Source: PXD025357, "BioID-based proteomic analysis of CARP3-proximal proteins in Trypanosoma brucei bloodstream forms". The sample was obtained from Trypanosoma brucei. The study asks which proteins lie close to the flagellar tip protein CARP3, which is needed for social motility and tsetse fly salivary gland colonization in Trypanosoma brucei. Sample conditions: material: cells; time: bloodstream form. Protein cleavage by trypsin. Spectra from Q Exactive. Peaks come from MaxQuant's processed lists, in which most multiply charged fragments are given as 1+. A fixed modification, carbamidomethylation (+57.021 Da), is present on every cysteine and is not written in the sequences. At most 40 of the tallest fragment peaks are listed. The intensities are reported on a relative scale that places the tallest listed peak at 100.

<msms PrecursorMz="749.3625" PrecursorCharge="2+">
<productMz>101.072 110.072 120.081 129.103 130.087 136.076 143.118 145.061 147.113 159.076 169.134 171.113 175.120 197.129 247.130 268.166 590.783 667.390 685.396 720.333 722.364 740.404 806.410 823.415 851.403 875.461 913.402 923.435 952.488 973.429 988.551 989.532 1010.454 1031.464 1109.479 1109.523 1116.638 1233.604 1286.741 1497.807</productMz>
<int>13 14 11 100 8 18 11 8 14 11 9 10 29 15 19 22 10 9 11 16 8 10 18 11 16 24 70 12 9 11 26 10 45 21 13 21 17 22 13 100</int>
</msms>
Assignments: {"y2 +VE": 247.130, "b11": 913.402, "b12 +P": 1010.454, "b13 +V": 1109.523, "b15-H2O": 1233.604, "a2": 101.072, "int(APV)": 268.166}
Match: AGAAAQGEDAAPVAAVE, 90%
Modified residues: none | Chemical formula: C62H100N18O25 | Calculated mass: 1496.7107 Da | Matched intensity: 25% | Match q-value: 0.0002